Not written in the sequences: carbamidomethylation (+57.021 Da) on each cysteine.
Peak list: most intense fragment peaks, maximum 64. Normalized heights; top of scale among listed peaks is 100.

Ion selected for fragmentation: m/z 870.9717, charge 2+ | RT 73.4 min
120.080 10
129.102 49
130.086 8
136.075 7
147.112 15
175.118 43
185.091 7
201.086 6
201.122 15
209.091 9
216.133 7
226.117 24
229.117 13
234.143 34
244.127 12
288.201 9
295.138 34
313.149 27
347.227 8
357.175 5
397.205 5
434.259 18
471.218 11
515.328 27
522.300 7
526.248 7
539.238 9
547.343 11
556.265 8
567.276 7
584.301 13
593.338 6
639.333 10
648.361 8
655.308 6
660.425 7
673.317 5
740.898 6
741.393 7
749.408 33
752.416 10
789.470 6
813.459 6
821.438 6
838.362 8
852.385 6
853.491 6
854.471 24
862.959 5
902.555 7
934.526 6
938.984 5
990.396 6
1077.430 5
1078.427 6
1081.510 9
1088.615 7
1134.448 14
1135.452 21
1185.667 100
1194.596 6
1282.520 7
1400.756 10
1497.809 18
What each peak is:
129.102: y1-H2O
130.086: y1-NH3
147.112: y1
185.091: internal PS
201.122: internal LS
216.133: a2
226.117: b2-H2O
234.143: y2
244.127: b2
295.138: internal PSQ-H2O
313.149: internal PSQ
347.227: y3
397.205: internal PGEL
434.259: y4
526.248: internal PGELE
539.238: b5-NH3
547.343: y5
556.265: b5
593.338: y11 2+
639.333: internal PGELEI
648.361: y12-H2O 2+
660.425: y6
740.898: y14-NH3 2+
741.393: y14-NH3 2+ isotope
749.408: y14 2+
789.470: y7
813.459: y15 2+
902.555: y8
1081.510: b10
1088.615: y10
1185.667: y11
1194.596: b11
1400.756: y13
1497.809: y14
Call: DKPSQPGELEILSISK
Estimated confidence: high
Chemical formula: C76H129N19O27
Calculated monoisotopic mass: 1739.9305 Da
Matched intensity: 64%
Bonds covered: 13 of 15
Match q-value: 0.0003
Protein: Titin (Ttn, A2ASS6)
Observed mass: 1739.929 Da
Stretches of unproven order: S4-Q5, G7-E8

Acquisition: The sample was taken from Mus musculus. Sample details: strain: C57BL/6J; material: quadriceps muscle; extract: multiplexed kinase inhibitor bead enrichment. Peptides were produced with trypsin as the protease. The peptide ions were fragmented by HCD; the mass spectrometer was Q Exactive HF.